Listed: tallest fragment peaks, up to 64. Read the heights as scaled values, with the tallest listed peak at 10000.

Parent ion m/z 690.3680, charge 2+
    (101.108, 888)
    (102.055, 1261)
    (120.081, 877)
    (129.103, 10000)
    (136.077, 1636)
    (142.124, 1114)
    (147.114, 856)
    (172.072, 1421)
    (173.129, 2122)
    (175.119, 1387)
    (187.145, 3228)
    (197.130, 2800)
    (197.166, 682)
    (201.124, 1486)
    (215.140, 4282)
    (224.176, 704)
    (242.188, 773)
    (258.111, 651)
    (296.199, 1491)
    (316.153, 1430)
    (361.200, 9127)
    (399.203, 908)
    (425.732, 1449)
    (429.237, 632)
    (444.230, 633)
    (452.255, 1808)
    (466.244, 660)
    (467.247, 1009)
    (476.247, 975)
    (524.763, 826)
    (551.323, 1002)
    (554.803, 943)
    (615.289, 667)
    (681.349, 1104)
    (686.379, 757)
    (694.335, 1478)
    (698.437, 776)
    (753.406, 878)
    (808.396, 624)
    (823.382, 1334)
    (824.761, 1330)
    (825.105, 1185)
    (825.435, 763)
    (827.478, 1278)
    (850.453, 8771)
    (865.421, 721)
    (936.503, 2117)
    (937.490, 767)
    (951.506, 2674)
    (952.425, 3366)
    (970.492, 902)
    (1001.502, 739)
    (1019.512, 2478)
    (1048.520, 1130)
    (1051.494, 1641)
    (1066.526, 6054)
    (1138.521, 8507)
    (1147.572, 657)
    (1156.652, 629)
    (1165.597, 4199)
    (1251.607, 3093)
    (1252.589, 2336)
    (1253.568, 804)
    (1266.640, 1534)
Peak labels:
101.108 imm(K)
120.081 imm(F)
129.103 y1-H2O
147.114 y1
187.145 a2
197.130 b2-H2O
215.140 b2
296.199 b3-H2O
316.153 int(TVD)
425.732 y8^2
429.237 b4
452.255 y4
467.247 y9-H2O^2
476.247 y9^2
524.763 y10-H2O^2
551.323 y5
753.406 y7
850.453 y8
951.506 y9
1048.520 y10-H2O
1066.526 y10
1147.572 y11-H2O
1165.597 y11
1266.640 y12
Candidate sequences:
- ITVDTPAMVSAFK (prob. 99%)
Elemental formula: C62H102N14O19S | Calculated monoisotopic mass: 1378.7166 Da | Source protein: Bacterial extracellular solute-binding protein (DEACI_0577, A0A8S0XBP5) | Position in protein: 220-232 | Taxon: Acididesulfobacillus acetoxydans | Neutral mass: 1378.721 Da | Residues the ladder does not order: A7-M8, S10-F12
Probably mixed in: KLSVEEFADWR, charge 2, m/z 690.36; its peaks: y1 175.119, b2 242.188, y2 361.200, b6 686.379, y5 694.335, y6 823.382, y7 952.425, b9 1019.512, y8 1051.494, y9 1138.521, y10 1251.607

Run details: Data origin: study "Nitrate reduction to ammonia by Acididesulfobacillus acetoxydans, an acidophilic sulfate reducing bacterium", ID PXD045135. Taxon: Acididesulfobacillus acetoxydans. Conditions of this sample: strain: DSM 29876; material: cells; medium: anoxic basal medium with glycerol and yeast extract; time: mid-exponential phase; treatment: nitrate as electron acceptor (20 mM nitrate). The proteins were cleaved with trypsin. Recorded with HCD fragmentation (instrument: Orbitrap Exploris 480).